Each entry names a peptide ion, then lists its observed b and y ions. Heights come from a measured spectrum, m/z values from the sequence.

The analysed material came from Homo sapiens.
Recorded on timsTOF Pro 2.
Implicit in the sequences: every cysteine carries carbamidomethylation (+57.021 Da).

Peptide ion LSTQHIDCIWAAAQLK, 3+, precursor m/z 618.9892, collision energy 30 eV
260.197 57 "y2", 478.219 100 "b8++", 530.330 74 "y5", 567.289 78 "b5",
588.298 91 "y10++", 601.367 92 "y6", 663.319 51 "b11++", 680.373 69 "b6",
713.369 67 "y12++", 777.398 21 "y13++", 787.446 61 "y7", 900.530 48 "y8",
955.430 83 "b8", 1068.514 49 "b9", 1175.588 25 "y10", 1553.789 45 "y13"

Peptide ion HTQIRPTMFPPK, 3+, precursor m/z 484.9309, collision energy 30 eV
244.166 53 "y2", 341.218 49 "y3", 367.172 60 "b3", 417.733 99 "b7++",
483.253 81 "b8++", 488.287 68 "y4", 556.787 81 "b9++", 605.313 58 "b10++",
817.428 53 "y7", 834.458 49 "b7", 965.499 100 "b8"

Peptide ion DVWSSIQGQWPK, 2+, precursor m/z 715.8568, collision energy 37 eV
430.245 75 "y3", 488.214 34 "b4", 615.325 31 "y5", 743.383 66 "y6",
856.468 79 "y7", 873.410 50 "b8", 943.500 41 "y8", 1001.469 77 "b9",
1030.532 27 "y9", 1216.611 100 "y10"

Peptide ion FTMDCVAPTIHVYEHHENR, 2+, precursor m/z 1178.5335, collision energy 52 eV
418.204 74 "y3", 495.191 87 "b4", 555.263 100 "y4", 655.221 94 "b5",
692.322 67 "y5", 754.290 82 "b6", 825.327 74 "b7", 1220.556 50 "y9",
1531.740 24 "y12"

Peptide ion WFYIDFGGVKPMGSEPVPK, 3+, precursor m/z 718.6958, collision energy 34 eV
244.166 93 "y2", 334.155 85 "b2", 440.287 36 "y4", 497.218 52 "b3",
613.334 76 "y12++", 641.845 47 "y13++", 656.361 21 "y6", 713.383 35 "y7",
715.379 50 "y14++", 772.893 62 "y15++", 829.435 43 "y16++", 910.966 94 "y17++",
941.476 46 "y9", 984.500 100 "y18++"

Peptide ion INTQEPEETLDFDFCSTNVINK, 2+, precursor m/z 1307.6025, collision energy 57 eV
329.182 84 "b3", 587.351 80 "y5", 812.378 85 "b7", 935.461 63 "y8",
1082.530 100 "y9", 1417.648 39 "b12", 1572.736 34 "y13"

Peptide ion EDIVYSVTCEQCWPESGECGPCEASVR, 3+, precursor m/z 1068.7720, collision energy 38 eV
358.161 52 "b3", 457.229 11 "b4", 518.221 44 "y9++", 611.253 55 "y11++",
620.293 77 "b5", 654.769 45 "y12++", 767.817 59 "y14++", 806.393 34 "b7",
818.383 33 "y7", 875.404 53 "y8", 907.441 44 "b8", 940.872 55 "y16++",
1004.901 40 "y17++", 1035.435 25 "y9", 1069.422 100 "y18++", 1199.961 46 "y20++",
1221.499 30 "y11", 1293.012 37 "y22++"

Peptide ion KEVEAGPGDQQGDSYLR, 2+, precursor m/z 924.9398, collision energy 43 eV
538.298 57 "y4", 557.293 100 "b5", 614.314 54 "b6", 883.416 66 "b9",
1235.565 89 "y11", 1311.581 75 "b13"

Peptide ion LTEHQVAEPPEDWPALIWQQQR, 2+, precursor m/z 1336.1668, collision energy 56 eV
481.241 42 "b4", 609.299 23 "b5", 708.367 45 "b6", 779.405 44 "b7",
908.447 100 "b8", 1005.500 70 "b9", 1139.632 39 "y9", 1325.711 24 "y10"

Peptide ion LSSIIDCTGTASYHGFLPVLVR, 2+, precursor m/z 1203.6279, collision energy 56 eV
288.155 43 "b3", 514.324 68 "b5", 583.393 100 "y5", 696.477 41 "y6",
789.381 41 "b7", 843.545 15 "y7", 900.567 43 "y8", 947.450 14 "b9",
1037.625 63 "y9", 1048.498 14 "b10", 1200.689 30 "y10", 1287.721 41 "y11",
1358.758 49 "y12", 1516.827 23 "y14"

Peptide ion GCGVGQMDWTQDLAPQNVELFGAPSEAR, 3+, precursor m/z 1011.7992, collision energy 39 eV
374.149 7 "b4", 431.171 28 "b5", 462.231 40 "y4", 559.229 16 "b6",
559.283 73 "y5", 630.321 62 "y6", 645.328 41 "y12++", 687.342 60 "y7",
690.270 25 "b7", 757.884 100 "y14++", 793.402 29 "y15++", 805.297 22 "b8",
834.410 60 "y8", 947.495 42 "y9", 971.487 20 "y18++", 991.376 38 "b9",
1022.011 24 "y19++", 1076.537 21 "y10", 1092.424 21 "b10", 1115.050 7 "y20++",
1175.605 55 "y11", 1220.482 24 "b11", 1335.509 9 "b12", 1514.760 11 "y14",
1519.630 13 "b14"